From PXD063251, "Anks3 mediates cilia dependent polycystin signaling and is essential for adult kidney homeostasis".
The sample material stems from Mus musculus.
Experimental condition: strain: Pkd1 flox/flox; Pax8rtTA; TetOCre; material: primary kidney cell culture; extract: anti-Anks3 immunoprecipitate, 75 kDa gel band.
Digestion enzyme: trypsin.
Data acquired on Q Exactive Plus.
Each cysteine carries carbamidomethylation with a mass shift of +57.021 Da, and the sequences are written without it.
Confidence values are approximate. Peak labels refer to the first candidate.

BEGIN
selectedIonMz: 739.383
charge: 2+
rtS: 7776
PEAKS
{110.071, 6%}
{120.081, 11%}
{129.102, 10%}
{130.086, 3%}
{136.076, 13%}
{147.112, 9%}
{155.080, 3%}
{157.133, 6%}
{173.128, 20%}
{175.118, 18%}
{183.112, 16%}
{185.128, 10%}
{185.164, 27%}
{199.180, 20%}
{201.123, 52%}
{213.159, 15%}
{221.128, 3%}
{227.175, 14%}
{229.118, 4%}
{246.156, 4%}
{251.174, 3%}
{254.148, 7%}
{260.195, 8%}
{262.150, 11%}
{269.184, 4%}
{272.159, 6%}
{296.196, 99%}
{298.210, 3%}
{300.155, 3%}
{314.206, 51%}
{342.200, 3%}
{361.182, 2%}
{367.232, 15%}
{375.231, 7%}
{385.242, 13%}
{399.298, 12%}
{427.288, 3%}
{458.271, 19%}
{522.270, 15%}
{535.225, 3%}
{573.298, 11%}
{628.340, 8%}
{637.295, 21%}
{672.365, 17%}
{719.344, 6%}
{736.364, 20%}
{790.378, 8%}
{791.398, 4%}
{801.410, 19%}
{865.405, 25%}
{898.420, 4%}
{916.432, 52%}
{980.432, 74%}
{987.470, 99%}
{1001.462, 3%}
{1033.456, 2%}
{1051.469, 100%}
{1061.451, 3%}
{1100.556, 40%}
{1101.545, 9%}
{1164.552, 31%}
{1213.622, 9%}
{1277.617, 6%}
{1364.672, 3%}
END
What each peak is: y1 +R 175.118; y2 +S 262.150; y3 +L 375.231; y4 +M[Oxidation] 522.270; y5 +D 637.295; y6 +V 736.364; y7 +E 865.405; y8 +D 980.432; y9 +A 1051.469; y10 +L 1164.552; y12 +SL 1364.672; b2 +LS 201.123; b3 +L 314.206; b4 +L 427.288; y4-CH4SO 458.271; y5-CH4SO 573.298; y6-CH4SO 672.365; y7-CH4SO 801.410; y8-CH4SO 916.432; y9-CH4SO 987.470; y9-H2O 1033.456; y10-CH4SO 1100.556; b2-H2O 183.112; b3-H2O 296.196; a2 173.128; a4 399.298; internal LA-CO 157.133; internal LA 185.128; internal LL-CO 199.180; internal LL 227.175; internal EV 229.118; internal LLA 298.210; internal LAD 300.155; internal SLLA 385.242
What it could be:
* LSLLADEVDM[Oxidation]LSR (99%)
Modified residues: oxidation on M10 | Formula: C62H108N16O23S | Theoretical neutral mass: 1476.7494 Da | Intensity explained: 81% | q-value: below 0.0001 | Protein match: Myotubularin-related protein 10 (Mtmr10, Q7TPM9) | Taxon: Mus musculus | Observed mass: 1476.751 Da | Residues whose order the peaks leave open: none